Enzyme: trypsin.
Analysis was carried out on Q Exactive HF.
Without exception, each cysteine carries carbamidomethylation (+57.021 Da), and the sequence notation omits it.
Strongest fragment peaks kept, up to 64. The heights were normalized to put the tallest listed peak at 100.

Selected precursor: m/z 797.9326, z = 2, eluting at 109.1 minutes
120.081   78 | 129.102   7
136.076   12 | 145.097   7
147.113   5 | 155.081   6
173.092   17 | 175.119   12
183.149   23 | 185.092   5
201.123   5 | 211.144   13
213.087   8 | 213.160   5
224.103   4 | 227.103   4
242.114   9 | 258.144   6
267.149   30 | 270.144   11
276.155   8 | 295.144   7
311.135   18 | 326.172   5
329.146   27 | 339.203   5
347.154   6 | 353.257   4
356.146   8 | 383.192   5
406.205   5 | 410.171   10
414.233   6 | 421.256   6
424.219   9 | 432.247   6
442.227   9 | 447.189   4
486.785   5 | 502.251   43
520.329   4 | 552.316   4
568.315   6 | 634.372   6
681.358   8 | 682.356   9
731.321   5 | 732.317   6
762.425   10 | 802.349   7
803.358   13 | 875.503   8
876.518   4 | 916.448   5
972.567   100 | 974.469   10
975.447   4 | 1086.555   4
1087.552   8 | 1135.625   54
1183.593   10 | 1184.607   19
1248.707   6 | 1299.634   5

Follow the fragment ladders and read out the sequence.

Precursor: m/z 797.9326; charge: 2+; neutral mass: 1593.851 Da.

y-ion series, C-terminus onward, starting at 19.018 (water plus a proton):
y1 175.119: +156.101 = R
y3 421.256: +246.137 = tentatively F + V, order unknown
y4 520.329: +99.073 = V
y5 634.372: +114.043 = N
y6 762.425: +128.053 = Q
y7 875.503: +113.078 = L/I
y8 972.567: +97.064 = P
y9 1135.625: +163.058 = Y
y10 1248.707: +113.082 = L/I
Subtract the last y ion from the whole peptide (MH+): 346.15 = residues left unassigned

From a start of one proton (1.007), the b ions read from the N-terminal end:
b2 173.092: +172.085 = tentatively A + T, order unknown
b4 347.154: +174.062 = possibly S + S

From these steps alone: [172.085][174.062]LYPLQNV[246.137]R. Mass does not tell L from I, so L stands for either.

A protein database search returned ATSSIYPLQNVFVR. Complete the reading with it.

172.085: AT, 172.085 by calculation
174.062: SS, 174.064 by calculation
246.137: FV, 246.137 by calculation
Its calculated mass is 1593.851 Da, and the precursor gives 1593.851.

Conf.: very strong, 99%
Fragment ions: y8 972.567; imm F 120.081; y9 1135.625; b4-H2O 329.146; PL-CO internal 183.149; b2 173.092; PL internal 211.144; y1 175.119; imm Y 136.076; y6 762.425; b5-H2O 442.227; b3-H2O 242.114; y7 875.503; a2 145.097; y10 1248.707; y5 634.372; b2-H2O 155.081; y9^2 568.315; b4 347.154; y3 421.256; PLQ internal 339.203; SI internal 201.123; y8^2 486.785; PLQNV internal 552.316; y4 520.329